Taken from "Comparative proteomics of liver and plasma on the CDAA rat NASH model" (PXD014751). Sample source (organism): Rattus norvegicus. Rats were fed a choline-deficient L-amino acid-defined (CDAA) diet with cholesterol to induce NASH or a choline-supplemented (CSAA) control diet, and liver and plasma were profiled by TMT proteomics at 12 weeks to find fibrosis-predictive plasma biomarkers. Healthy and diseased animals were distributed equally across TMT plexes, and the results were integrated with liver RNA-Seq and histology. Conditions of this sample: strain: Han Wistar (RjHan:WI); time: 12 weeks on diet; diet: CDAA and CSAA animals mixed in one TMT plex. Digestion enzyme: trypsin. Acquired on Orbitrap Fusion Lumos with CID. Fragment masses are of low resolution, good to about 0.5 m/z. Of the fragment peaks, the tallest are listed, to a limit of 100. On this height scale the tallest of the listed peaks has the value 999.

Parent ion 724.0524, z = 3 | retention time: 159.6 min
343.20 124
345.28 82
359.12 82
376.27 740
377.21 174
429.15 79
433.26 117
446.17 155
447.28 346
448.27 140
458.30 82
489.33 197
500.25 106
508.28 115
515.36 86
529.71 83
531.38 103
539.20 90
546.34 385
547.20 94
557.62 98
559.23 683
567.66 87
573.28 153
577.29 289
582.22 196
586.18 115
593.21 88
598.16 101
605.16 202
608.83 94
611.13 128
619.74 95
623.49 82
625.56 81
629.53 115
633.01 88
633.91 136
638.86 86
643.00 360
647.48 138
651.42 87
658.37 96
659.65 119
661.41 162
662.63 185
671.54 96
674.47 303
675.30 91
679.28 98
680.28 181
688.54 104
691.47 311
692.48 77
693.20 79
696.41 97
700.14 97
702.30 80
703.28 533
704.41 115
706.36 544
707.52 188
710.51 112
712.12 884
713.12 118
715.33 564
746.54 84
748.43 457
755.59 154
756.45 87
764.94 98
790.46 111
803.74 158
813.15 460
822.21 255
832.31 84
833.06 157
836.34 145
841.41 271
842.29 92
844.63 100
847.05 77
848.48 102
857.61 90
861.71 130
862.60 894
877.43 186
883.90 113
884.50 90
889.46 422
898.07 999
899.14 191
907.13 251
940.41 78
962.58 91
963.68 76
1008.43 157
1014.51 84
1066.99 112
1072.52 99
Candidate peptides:
- DELGLNK(+229.16)YMESDGIK(+229.16) | confident
Mods: a TMT 6/10/11-plex tag on K7 and a TMT 6/10/11-plex tag on K15; Chemical formula: C89[13C]8H158N20[15N]2O31S; Cleavages seen: 11 of 14; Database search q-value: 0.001; Taxon: Rattus norvegicus; Precursor neutral mass: 2169.135 Da; Stretches of unproven order: D1-E2, G4-L5, K7-Y8
Peaks accounted for:
m/z 898.07: b14++
m/z 712.12: b10++
m/z 376.27: y1
m/z 813.15: b12++
m/z 748.43: y5
m/z 546.34: y3
m/z 643.00: y13+++
m/z 841.41: b13++
m/z 822.21: y10++
m/z 907.13: y12++
m/z 489.33: y2
m/z 877.43: y6
m/z 377.21: y1 13C
m/z 661.41: y4
m/z 1008.43: y7
m/z 755.59: b11++
m/z 647.48: b9++
m/z 500.25: b7++ or a5
m/z 764.94: y9++
m/z 547.20: y3 13C